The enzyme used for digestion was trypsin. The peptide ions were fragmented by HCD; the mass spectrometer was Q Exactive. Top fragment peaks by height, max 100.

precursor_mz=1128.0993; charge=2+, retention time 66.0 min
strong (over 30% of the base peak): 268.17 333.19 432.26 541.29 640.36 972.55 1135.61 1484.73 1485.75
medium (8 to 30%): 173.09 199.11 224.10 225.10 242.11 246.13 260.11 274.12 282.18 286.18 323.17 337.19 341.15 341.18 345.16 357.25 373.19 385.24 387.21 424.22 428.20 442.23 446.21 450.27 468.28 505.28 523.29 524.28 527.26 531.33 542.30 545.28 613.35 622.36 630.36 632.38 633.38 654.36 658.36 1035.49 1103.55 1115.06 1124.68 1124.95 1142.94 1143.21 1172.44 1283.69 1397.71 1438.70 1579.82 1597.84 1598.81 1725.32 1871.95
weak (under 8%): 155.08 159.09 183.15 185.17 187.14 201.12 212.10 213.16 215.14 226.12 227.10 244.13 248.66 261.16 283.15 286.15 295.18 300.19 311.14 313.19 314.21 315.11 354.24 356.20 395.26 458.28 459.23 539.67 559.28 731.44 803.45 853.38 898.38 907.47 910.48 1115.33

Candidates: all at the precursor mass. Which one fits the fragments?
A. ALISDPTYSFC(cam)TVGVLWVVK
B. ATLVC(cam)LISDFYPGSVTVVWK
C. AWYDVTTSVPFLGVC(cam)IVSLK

B, which is ATLVC(cam)LISDFYPGSVTVVWK.

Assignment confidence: very strong
Ions assigned: 155.08 [b(2)-H2O], 159.09 [immonium W], 173.09 [b(2)], 224.10 [int. PGS-H2O], 226.12 [int. GSV-H2O], 242.11 [int. PGS], 244.13 [int. GSV], 268.17 [b(3)-H2O], 282.18 [int. VTV-H2O], 286.18 [b(3)], 300.19 [int. VTV], 314.21 [int. TLV], 333.19 [y(2)], 341.18 [int. PGSV], 357.25 [a(4)], 373.19 [int. LVC(cam)], 385.24 [b(4)], 387.21 [int. C(cam)LI], 432.26 [y(3)], 442.23 [int. PGSVT], 527.26 [b(5)-H2O], 531.33 [y(4)], 541.29 [int. PGSVTV], 545.28 [b(5)], 630.36 [a(6)], 632.38 [y(5)], 640.36 [b(6)-H2O], 658.36 [b(6)], 731.44 [y(6)], 972.55 [y(9)], 1135.61 [y(10)], 1397.71 [y(12)], 1484.73 [y(13)], 1579.82 [y(14)-H2O], 1597.84 [y(14)]